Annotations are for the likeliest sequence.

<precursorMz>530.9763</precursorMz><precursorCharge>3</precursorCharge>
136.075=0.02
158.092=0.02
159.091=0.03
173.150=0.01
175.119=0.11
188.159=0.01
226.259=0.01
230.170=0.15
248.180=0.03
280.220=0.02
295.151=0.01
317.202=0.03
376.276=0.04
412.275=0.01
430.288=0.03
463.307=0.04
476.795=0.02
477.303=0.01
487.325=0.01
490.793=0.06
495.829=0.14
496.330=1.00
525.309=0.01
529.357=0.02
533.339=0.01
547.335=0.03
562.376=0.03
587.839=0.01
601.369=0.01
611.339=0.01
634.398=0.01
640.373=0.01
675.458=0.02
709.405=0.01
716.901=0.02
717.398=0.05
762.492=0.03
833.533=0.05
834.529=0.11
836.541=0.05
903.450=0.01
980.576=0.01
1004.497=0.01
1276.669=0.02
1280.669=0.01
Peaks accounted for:
y1 +R 175.119
y4 +IWH 611.339
y6 +YE 903.450
y7 +T 1004.497
b4 980.576
b4(2+) 490.793
b5(2+) +I 547.335
b6(2+) +W 640.373
y1-NH3 158.092
y2-NH3 295.151
b3-H2O 833.533
immonium Y 136.075
immonium W 159.091
whole tag 230.170
What it could be:
#1 [TMT6plex]-K[TMT6plex]TYEIWHR | firm
Modified residues: a TMT 6/10/11-plex tag on the N-terminus and a TMT 6/10/11-plex tag on K1
Chemical formula: C69[13C]8H117N17[15N]2O17
Protein match: Chromodomain-helicase-DNA-binding protein 4 (CHD4, Q14839)
Taxon: Homo sapiens
Precursor neutral mass: 1589.907 Da
Stretches of unproven order: Y3-E4

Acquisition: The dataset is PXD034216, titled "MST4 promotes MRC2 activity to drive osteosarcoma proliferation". The biological source of the sample is Homo sapiens. Conditions of this sample: strain: SaOS-2; material: osteosarcoma cells; tmt mix: MST4 overexpression and empty vector control, three replicates each. The protease used was trypsin. Run on Orbitrap Fusion, fragmented with HCD.